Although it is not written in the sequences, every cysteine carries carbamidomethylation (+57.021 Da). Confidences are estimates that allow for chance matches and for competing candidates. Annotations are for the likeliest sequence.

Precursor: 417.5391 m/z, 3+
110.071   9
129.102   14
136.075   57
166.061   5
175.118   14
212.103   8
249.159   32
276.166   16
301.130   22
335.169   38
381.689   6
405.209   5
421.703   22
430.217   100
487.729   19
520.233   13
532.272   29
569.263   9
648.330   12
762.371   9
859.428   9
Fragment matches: {"136.075": "imm Y", "175.118": "y1", "212.103": "PN internal", "249.159": "a2", "276.166": "y2", "381.689": "y6++", "405.209": "y3", "421.703": "y7-NH3++", "430.217": "y7++", "487.729": "y8++", "520.233": "y4", "569.263": "y9++", "648.330": "y5", "762.371": "y6", "859.428": "y7"}
First choice: LYDPNKDETR (almost certain)
Mods: none | Molecular formula: C53H83N15O20 | Theoretical neutral mass: 1249.5939 Da | Precursor mass error: +1.3 ppm | Share of listed intensity explained: 74% | Backbone bonds with an ion: 9 of 9 | Protein match: Aspartyl/glutamyl-tRNA(Asn/Gln) amidotransferase subunit B (gatB, Q88PC0) | Organism: Pseudomonas putida | Order not fixed by the main ion series: none

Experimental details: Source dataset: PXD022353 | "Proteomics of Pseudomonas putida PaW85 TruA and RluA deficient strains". Species of origin: Pseudomonas putida KT2440. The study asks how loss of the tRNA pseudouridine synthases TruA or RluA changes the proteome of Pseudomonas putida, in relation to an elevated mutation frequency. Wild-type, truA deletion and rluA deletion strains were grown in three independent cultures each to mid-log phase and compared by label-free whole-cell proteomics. The sample: strain: PaW85 (KT2440 isogenic); material: whole cells; genotype: rluA deletion; medium: M9 glucose + casamino acids; time: mid-log phase. Digestion was done with trypsin. Instrument: LTQ Orbitrap XL.